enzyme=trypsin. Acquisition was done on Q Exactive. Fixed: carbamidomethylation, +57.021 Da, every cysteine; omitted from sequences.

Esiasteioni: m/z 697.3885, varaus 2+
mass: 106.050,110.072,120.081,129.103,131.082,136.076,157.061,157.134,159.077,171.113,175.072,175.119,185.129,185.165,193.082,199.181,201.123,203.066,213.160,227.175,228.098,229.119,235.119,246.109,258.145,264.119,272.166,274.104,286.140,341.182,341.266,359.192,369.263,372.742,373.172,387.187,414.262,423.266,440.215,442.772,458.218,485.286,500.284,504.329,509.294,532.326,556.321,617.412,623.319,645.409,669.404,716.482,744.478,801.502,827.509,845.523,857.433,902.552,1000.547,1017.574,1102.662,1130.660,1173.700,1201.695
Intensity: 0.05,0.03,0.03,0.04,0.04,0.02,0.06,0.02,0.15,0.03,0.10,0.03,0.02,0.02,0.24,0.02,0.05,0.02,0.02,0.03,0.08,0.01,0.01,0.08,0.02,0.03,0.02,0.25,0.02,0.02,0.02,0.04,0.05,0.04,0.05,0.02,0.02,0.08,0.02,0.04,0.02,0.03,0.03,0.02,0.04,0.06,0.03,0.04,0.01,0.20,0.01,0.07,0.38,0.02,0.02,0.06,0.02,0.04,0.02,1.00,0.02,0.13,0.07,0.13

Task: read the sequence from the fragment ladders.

Precursor record: m/z 697.3885 | charge 2+ | neutral mass 1392.762 Da.

With water plus a proton (19.018) as the starting point, the y ladder from the C-terminus reads:
y1 106.050: +87.032 = S
y2 193.082: +87.032 = S
y3 264.119: +71.037 = A
Remaining mass between the last y ion and MH+: 1129.65 = an unresolved gap

b series, read from the N-terminus, beginning at a proton (1.007):
b 369.263: +368.256 = an unresolved gap
b 532.326: +163.063 = Y
b 645.409: +113.083 = L/I
b 744.478: +99.069 = V
b 845.523: +101.045 = T
b 902.552: +57.029 = G
b 1017.574: +115.022 = D
b 1130.660: +113.086 = L/I
b 1201.695: +71.035 = A
The last b ion falls 174.06 short of MH+ minus water, which corresponds to possibly S + S

The steps fix {368.256}YLVTGDLASS, where a mass stands for residues that they leave open. I and L are not distinguished.

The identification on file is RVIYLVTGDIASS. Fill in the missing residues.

RVI accounts for the 368.256 gap (calc. 368.254).
The whole peptide comes to 1392.761 Da, against 1392.762 measured.

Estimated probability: 99%
Fragment ions:
| m/z | ion |
|---|---|
| 106.050 | y1 |
| 193.082 | y2 |
| 264.119 | y3 |
| 369.263 | b3 |
| 532.326 | b4 |
| 645.409 | b5 |
| 744.478 | b6 |
| 372.742 | b6 2+ |
| 845.523 | b7 |
| 423.266 | b7 2+ |
| 902.552 | b8 |
| 1017.574 | b9 |
| 509.294 | b9 2+ |
| 1130.660 | b10 |
| 1201.695 | b11 |
| 175.072 | y2-H2O |
| 246.109 | y3-H2O |
| 359.192 | y4-H2O |
| 827.509 | b7-H2O |
| 414.262 | b7-H2O 2+ |
| 442.772 | b8-H2O 2+ |
| 1000.547 | b9-NH3 |
| 500.284 | b9-H2O 2+ |
| 341.266 | a3 |
| 504.329 | a4 |
| 617.412 | a5 |
| 716.482 | a6 |
| 1102.662 | a10 |
| 1173.700 | a11 |
| 131.082 | internal TG-CO |
| 157.134 | internal IA-CO |
| 159.077 | internal TG |
| 185.129 | internal IA |
| 185.165 | internal VI-CO |
| 201.123 | internal VT |
| 213.160 | internal VI |
| 229.119 | internal DI |
| 258.145 | internal VTG |
| 274.104 | internal TGD |
| 286.140 | internal GDI |
| 373.172 | internal VTGD |
| 387.187 | internal TGDI |
| 136.076 | Imm-Y |